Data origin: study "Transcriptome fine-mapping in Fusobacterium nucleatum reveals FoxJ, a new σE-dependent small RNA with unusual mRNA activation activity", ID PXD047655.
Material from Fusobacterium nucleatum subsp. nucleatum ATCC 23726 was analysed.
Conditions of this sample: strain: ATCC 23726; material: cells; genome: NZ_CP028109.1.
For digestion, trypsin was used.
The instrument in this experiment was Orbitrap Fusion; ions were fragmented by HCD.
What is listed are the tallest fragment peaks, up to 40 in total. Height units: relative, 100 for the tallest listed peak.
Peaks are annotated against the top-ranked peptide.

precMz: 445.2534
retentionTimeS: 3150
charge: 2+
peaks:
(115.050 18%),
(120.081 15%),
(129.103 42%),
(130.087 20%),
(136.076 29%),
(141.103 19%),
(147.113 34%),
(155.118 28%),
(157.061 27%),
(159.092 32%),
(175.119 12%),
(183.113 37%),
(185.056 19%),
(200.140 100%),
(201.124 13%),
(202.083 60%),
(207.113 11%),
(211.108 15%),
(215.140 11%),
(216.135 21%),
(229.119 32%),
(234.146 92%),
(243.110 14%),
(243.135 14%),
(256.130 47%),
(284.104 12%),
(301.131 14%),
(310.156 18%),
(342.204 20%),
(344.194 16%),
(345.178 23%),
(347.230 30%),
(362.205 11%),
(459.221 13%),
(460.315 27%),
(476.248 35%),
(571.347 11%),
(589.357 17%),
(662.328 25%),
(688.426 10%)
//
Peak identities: 129.103: y1-18, 130.087: y1-17, 147.113: y1, 185.056: b2-17, 202.083: b2, 216.135: y2-18, 234.146: y2, 342.204: int VEL, 347.230: y3, 460.315: y4, 571.347: y5-18, 589.357: y5, 688.426: y6
Plausible peptides: {"SNVELLSK": "99%"}
Formula: C38H68N10O14
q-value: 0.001
Protein's organism: Fusobacterium nucleatum
Precursor neutral mass: 888.492 Da